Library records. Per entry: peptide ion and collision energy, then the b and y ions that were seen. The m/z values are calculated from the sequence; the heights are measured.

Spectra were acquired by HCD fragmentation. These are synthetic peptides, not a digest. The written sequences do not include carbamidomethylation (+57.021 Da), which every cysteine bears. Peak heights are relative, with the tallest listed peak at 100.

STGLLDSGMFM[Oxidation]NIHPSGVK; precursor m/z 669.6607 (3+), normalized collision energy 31
Peak: 147.1128, Intensity: 41 y1
Peak: 189.0870, Intensity: 27 b2
Peak: 246.1084, Intensity: 37 b3
Peak: 246.1812, Intensity: 7 y2
Peak: 303.2027, Intensity: 8 y3
Peak: 359.1925, Intensity: 32 b4
Peak: 390.2347, Intensity: 11 y4
Peak: 487.2875, Intensity: 100 y5
Peak: 573.2922, Intensity: 20 y10++
Peak: 624.3464, Intensity: 46 y6
Peak: 667.3232, Intensity: 18 y12++
Peak: 710.8392, Intensity: 35 y13++
Peak: 737.4304, Intensity: 8 y7
Peak: 768.3527, Intensity: 48 y14++
Peak: 824.8947, Intensity: 24 y15++
Peak: 851.4734, Intensity: 30 y8
Peak: 862.3975, Intensity: 8 b9
Peak: 909.9475, Intensity: 15 y17++
Peak: 998.5088, Intensity: 17 y9
Peak: 1145.5771, Intensity: 25 y10
Peak: 1420.6711, Intensity: 8 y13

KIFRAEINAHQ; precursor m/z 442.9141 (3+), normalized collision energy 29
Peak: 147.0764, Intensity: 55 y1
Peak: 242.1863, Intensity: 3 b2
Peak: 284.1353, Intensity: 12 y2
Peak: 355.1725, Intensity: 2 y3
Peak: 469.2154, Intensity: 3 y4
Peak: 469.7438, Intensity: 2 y8++
Peak: 486.7849, Intensity: 4 b8++
Peak: 522.3035, Intensity: 10 b9++
Peak: 543.2780, Intensity: 83 y9++
Peak: 590.8329, Intensity: 16 b10++
Peak: 599.8200, Intensity: 100 y10++
Peak: 782.3792, Intensity: 4 y7
Peak: 1043.5996, Intensity: 9 b9

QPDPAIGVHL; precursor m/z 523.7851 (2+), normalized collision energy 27
Peak: 132.1019, Intensity: 8 y1
Peak: 226.1186, Intensity: 2 b2
Peak: 269.1608, Intensity: 47 y2
Peak: 341.1456, Intensity: 3 b3
Peak: 353.7159, Intensity: 59 y7++
Peak: 368.2292, Intensity: 4 y3
Peak: 411.2294, Intensity: 15 y8++
Peak: 425.2507, Intensity: 100 y4
Peak: 459.7558, Intensity: 5 y9++
Peak: 538.3348, Intensity: 48 y5
Peak: 609.3719, Intensity: 14 y6
Peak: 706.4246, Intensity: 38 y7
Peak: 821.4516, Intensity: 20 y8
Peak: 918.5043, Intensity: 4 y9

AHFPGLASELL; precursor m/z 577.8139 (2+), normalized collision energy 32
Peak: 132.1019, Intensity: 32 y1
Peak: 209.1033, Intensity: 16 b2
Peak: 245.1860, Intensity: 42 y2
Peak: 347.6872, Intensity: 9 b7++
Peak: 356.1717, Intensity: 38 b3
Peak: 391.2032, Intensity: 7 b8++
Peak: 455.7245, Intensity: 5 b9++
Peak: 510.2459, Intensity: 8 b5
Peak: 623.3300, Intensity: 35 b6
Peak: 694.3671, Intensity: 44 b7
Peak: 781.3992, Intensity: 20 b8
Peak: 910.4418, Intensity: 100 b9
Peak: 1023.5258, Intensity: 16 b10

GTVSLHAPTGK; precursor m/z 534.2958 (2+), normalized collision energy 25
Peak: 147.1128, Intensity: 27 y1
Peak: 159.0764, Intensity: 22 b2
Peak: 204.1343, Intensity: 24 y2
Peak: 258.1448, Intensity: 6 b3
Peak: 305.1819, Intensity: 8 y3
Peak: 345.1768, Intensity: 19 b4
Peak: 362.2110, Intensity: 12 y7++
Peak: 402.2347, Intensity: 69 y4
Peak: 405.7271, Intensity: 62 y8++
Peak: 455.2613, Intensity: 94 y9++
Peak: 458.2609, Intensity: 9 b5
Peak: 473.2718, Intensity: 51 y5
Peak: 505.7851, Intensity: 8 y10++
Peak: 595.3198, Intensity: 32 b6
Peak: 610.3307, Intensity: 100 y6
Peak: 666.3569, Intensity: 39 b7
Peak: 723.4148, Intensity: 24 y7
Peak: 810.4468, Intensity: 61 y8
Peak: 864.4574, Intensity: 10 b9
Peak: 909.5153, Intensity: 15 y9
Peak: 921.4789, Intensity: 13 b10

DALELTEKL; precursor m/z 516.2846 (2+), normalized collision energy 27
Peak: 132.1019, Intensity: 15 y1
Peak: 187.0713, Intensity: 77 b2
Peak: 260.1969, Intensity: 27 y2
Peak: 300.1554, Intensity: 52 b3
Peak: 302.1892, Intensity: 1 y5++
Peak: 366.7105, Intensity: 1 y6++
Peak: 389.2395, Intensity: 13 y3
Peak: 423.2526, Intensity: 45 y7++
Peak: 429.1980, Intensity: 37 b4
Peak: 450.7373, Intensity: 4 b8++
Peak: 458.7711, Intensity: 2 y8++
Peak: 490.2871, Intensity: 51 y4
Peak: 542.2820, Intensity: 10 b5
Peak: 603.3712, Intensity: 79 y5
Peak: 643.3297, Intensity: 5 b6
Peak: 732.4138, Intensity: 100 y6
Peak: 772.3723, Intensity: 4 b7
Peak: 845.4979, Intensity: 55 y7
Peak: 900.4673, Intensity: 2 b8
Peak: 916.5350, Intensity: 1 y8

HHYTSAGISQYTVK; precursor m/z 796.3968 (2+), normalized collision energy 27
Peak: 147.1128, Intensity: 7 y1
Peak: 246.1812, Intensity: 8 y2
Peak: 275.1251, Intensity: 83 b2
Peak: 347.2289, Intensity: 9 y3
Peak: 434.2090, Intensity: 3 b8++
Peak: 438.1884, Intensity: 10 b3
Peak: 510.2922, Intensity: 8 y4
Peak: 539.2361, Intensity: 4 b4
Peak: 541.7543, Intensity: 4 b10++
Peak: 623.2860, Intensity: 7 b11++
Peak: 626.2681, Intensity: 2 b5
Peak: 638.3508, Intensity: 3 y5
Peak: 673.8098, Intensity: 10 b12++
Peak: 697.3052, Intensity: 4 b6
Peak: 723.3441, Intensity: 2 b13++
Peak: 725.3828, Intensity: 12 y6
Peak: 727.8674, Intensity: 84 y13++
Peak: 754.3267, Intensity: 5 b7
Peak: 838.4669, Intensity: 2 y7
Peak: 867.4108, Intensity: 12 b8
Peak: 895.4883, Intensity: 12 y8
Peak: 954.4428, Intensity: 5 b9
Peak: 966.5255, Intensity: 9 y9
Peak: 1053.5575, Intensity: 13 y10
Peak: 1082.5013, Intensity: 6 b10
Peak: 1154.6052, Intensity: 41 y11
Peak: 1245.5647, Intensity: 5 b11
Peak: 1317.6685, Intensity: 100 y12
Peak: 1346.6124, Intensity: 4 b12
Peak: 1445.6808, Intensity: 4 b13
Peak: 1454.7274, Intensity: 7 y13

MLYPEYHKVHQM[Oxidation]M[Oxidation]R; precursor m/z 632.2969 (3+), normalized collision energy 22
Peak: 245.1318, Intensity: 31 b2
Peak: 408.1952, Intensity: 13 b3
Peak: 481.2390, Intensity: 1 y7++
Peak: 549.7684, Intensity: 1 y8++
Peak: 581.2917, Intensity: 1 b9++
Peak: 597.2484, Intensity: 1 y4
Peak: 631.3000, Intensity: 3 y9++
Peak: 649.8212, Intensity: 1 b10++
Peak: 695.8214, Intensity: 3 y10++
Peak: 734.3073, Intensity: 1 y5
Peak: 744.3477, Intensity: 100 y11++
Peak: 825.8794, Intensity: 47 y12++
Peak: 833.3757, Intensity: 1 y6
Peak: 882.4214, Intensity: 9 y13++
Peak: 961.4706, Intensity: 1 y7

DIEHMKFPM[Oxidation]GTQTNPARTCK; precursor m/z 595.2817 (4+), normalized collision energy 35
Peak: 147.1128, Intensity: 100 y1
Peak: 229.1183, Intensity: 32 b2
Peak: 307.1435, Intensity: 6 y2
Peak: 366.6947, Intensity: 51 y6++
Peak: 408.1911, Intensity: 9 y3
Peak: 423.7162, Intensity: 7 y7++
Peak: 435.1985, Intensity: 4 b11+++
Peak: 451.2155, Intensity: 5 b7++
Peak: 493.2344, Intensity: 23 y13+++
Peak: 495.2198, Intensity: 23 b4
Peak: 499.7419, Intensity: 5 b8++
Peak: 542.2572, Intensity: 4 y14+++
Peak: 564.2922, Intensity: 15 y4
Peak: 588.7932, Intensity: 4 y10++
Peak: 617.3038, Intensity: 19 y11++
Peak: 626.2603, Intensity: 10 b5
Peak: 635.3293, Intensity: 11 y5
Peak: 652.2941, Intensity: 8 b11++
Peak: 674.3220, Intensity: 11 y17+++
Peak: 691.3278, Intensity: 5 b18+++
Peak: 732.3821, Intensity: 61 y6
Peak: 739.3480, Intensity: 17 y13++
Peak: 846.4250, Intensity: 10 y7
Peak: 901.4236, Intensity: 6 b7
Peak: 947.4727, Intensity: 9 y8

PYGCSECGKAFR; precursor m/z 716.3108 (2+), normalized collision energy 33
Peak: 175.1190, Intensity: 17 y1
Peak: 261.1234, Intensity: 27 b2
Peak: 318.1448, Intensity: 19 b3
Peak: 322.1874, Intensity: 9 y2
Peak: 393.2245, Intensity: 14 y3
Peak: 477.7267, Intensity: 4 y8++
Peak: 478.1755, Intensity: 6 b4
Peak: 521.3195, Intensity: 3 y4
Peak: 557.7421, Intensity: 11 y9++
Peak: 565.2075, Intensity: 2 b5
Peak: 578.3409, Intensity: 17 y5
Peak: 586.2528, Intensity: 40 y10++
Peak: 667.7844, Intensity: 49 y11++
Peak: 738.3716, Intensity: 27 y6
Peak: 867.4141, Intensity: 14 y7
Peak: 954.4462, Intensity: 38 y8
Peak: 1039.3972, Intensity: 4 b9
Peak: 1114.4768, Intensity: 18 y9
Peak: 1171.4983, Intensity: 100 y10
Peak: 1257.5027, Intensity: 2 b11
Peak: 1334.5616, Intensity: 30 y11

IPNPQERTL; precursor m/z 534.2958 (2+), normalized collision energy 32
Peak: 132.1019, Intensity: 1 y1
Peak: 211.1441, Intensity: 7 b2
Peak: 233.1496, Intensity: 1 y2
Peak: 323.6796, Intensity: 1 y5++
Peak: 325.1870, Intensity: 5 b3
Peak: 372.2060, Intensity: 30 y6++
Peak: 389.2507, Intensity: 4 y3
Peak: 418.2247, Intensity: 1 b7++
Peak: 429.2274, Intensity: 6 y7++
Peak: 468.7485, Intensity: 1 b8++
Peak: 477.7538, Intensity: 48 y8++
Peak: 518.2933, Intensity: 7 y4
Peak: 550.2984, Intensity: 1 b5
Peak: 646.3519, Intensity: 6 y5
Peak: 743.4046, Intensity: 100 y6
Peak: 857.4476, Intensity: 33 y7
Peak: 936.4897, Intensity: 1 b8
Peak: 954.5003, Intensity: 18 y8

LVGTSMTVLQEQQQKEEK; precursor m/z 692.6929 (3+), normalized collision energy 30
Peak: 147.1128, Intensity: 12 y1
Peak: 213.1598, Intensity: 33 b2
Peak: 270.1812, Intensity: 4 b3
Peak: 276.1554, Intensity: 10 y2
Peak: 371.2289, Intensity: 2 b4
Peak: 405.1980, Intensity: 5 y3
Peak: 533.2930, Intensity: 7 y4
Peak: 587.7886, Intensity: 3 y9++
Peak: 644.3306, Intensity: 10 y10++
Peak: 661.3515, Intensity: 8 y5
Peak: 690.3491, Intensity: 3 b7
Peak: 693.8648, Intensity: 28 y11++
Peak: 744.3887, Intensity: 14 y12++
Peak: 789.4101, Intensity: 7 y6
Peak: 789.4175, Intensity: 7 b8
Peak: 809.9089, Intensity: 12 y13++
Peak: 853.4249, Intensity: 19 y14++
Peak: 903.9487, Intensity: 12 y15++
Peak: 917.4687, Intensity: 6 y7
Peak: 932.4595, Intensity: 100 y16++
Peak: 981.9937, Intensity: 14 y17++
Peak: 1046.5112, Intensity: 11 y8
Peak: 1174.5698, Intensity: 14 y9
Peak: 1287.6539, Intensity: 15 y10
Peak: 1287.6613, Intensity: 15 b12
Peak: 1386.7223, Intensity: 5 y11
Peak: 1487.7700, Intensity: 5 y12

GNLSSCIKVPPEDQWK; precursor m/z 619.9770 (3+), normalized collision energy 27
Peak: 147.1128, Intensity: 18 y1
Peak: 172.0717, Intensity: 40 b2
Peak: 285.1557, Intensity: 10 b3
Peak: 333.1921, Intensity: 3 y2
Peak: 372.1878, Intensity: 2 b4
Peak: 401.6901, Intensity: 5 y6++
Peak: 450.2165, Intensity: 83 y7++
Peak: 461.2507, Intensity: 4 y3
Peak: 528.7789, Intensity: 3 b10++
Peak: 563.7982, Intensity: 2 y9++
Peak: 576.2776, Intensity: 4 y4
Peak: 620.3402, Intensity: 100 y10++
Peak: 700.3556, Intensity: 9 y11++
Peak: 743.8716, Intensity: 31 y12++
Peak: 787.3876, Intensity: 76 y13++
Peak: 802.3730, Intensity: 33 y6
Peak: 843.9296, Intensity: 34 y14++
Peak: 860.4294, Intensity: 3 b8
Peak: 899.4258, Intensity: 76 y7
Peak: 959.4979, Intensity: 12 b9
Peak: 998.4942, Intensity: 9 y8
Peak: 1126.5891, Intensity: 5 y9

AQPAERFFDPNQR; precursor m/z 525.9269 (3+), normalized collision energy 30
Peak: 175.1190, Intensity: 3 y1
Peak: 200.1030, Intensity: 18 b2
Peak: 257.6403, Intensity: 1 y4++
Peak: 303.1775, Intensity: 1 y2
Peak: 417.2205, Intensity: 1 y3
Peak: 497.2354, Intensity: 1 b5
Peak: 514.2732, Intensity: 45 y4
Peak: 540.2727, Intensity: 2 y8++
Peak: 604.7940, Intensity: 3 y9++
Peak: 629.3002, Intensity: 1 y5
Peak: 640.3126, Intensity: 6 y10++
Peak: 688.8389, Intensity: 100 y11++
Peak: 776.3686, Intensity: 1 y6
Peak: 923.4370, Intensity: 1 y7
Peak: 1062.5004, Intensity: 1 b9